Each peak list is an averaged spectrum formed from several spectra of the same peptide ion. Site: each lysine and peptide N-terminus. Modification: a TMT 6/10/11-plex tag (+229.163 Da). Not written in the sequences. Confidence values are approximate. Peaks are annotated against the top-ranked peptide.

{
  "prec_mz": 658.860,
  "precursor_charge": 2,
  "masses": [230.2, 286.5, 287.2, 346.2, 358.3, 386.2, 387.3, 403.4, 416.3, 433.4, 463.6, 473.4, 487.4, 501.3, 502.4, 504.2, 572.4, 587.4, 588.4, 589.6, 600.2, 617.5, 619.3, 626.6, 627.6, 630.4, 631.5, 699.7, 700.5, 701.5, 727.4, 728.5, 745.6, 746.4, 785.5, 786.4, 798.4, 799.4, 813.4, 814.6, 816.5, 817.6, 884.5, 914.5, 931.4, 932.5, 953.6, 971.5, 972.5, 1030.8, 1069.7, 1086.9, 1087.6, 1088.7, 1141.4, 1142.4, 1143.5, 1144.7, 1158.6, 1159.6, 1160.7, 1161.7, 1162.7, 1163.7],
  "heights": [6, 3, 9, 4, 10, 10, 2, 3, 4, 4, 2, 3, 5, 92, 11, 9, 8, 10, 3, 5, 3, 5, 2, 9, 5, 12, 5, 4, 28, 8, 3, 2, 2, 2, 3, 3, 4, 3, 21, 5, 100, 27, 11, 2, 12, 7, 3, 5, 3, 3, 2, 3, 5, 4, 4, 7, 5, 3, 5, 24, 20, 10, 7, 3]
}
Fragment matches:
287.2 → b1
346.2 → y4
358.3 → a2
386.2 → b2
387.3 → b2 isotope
473.4 → a3
501.3 → b3
502.4 → b3 isotope
504.2 → y6
572.4 → b4
617.5 → y7
700.5 → b5
701.5 → b5 isotope
727.4 → y8-H2O
798.4 → y9-H2O
813.4 → b6
816.5 → y9
817.6 → y9 isotope
884.5 → b7
914.5 → y10-NH3
931.4 → y10
932.5 → y10 isotope
953.6 → b8-H2O
971.5 → b8
972.5 → b8 isotope
Peptide matches:
* GVDAQIASGGGR - firm
Mods: only the fixed ones
Chemical formula: C51[13C]4H94N17[15N]O19
Protein: 2,3-bisphosphoglycerate-independent phosphoglycerate mutase (P30792)
Residues whose order the peaks leave open: G9-R12

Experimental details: The biological material was derived from Zea mays. Ion dissociation was performed by CID. Fragments were measured at unit resolution, so match them within 0.5 m/z.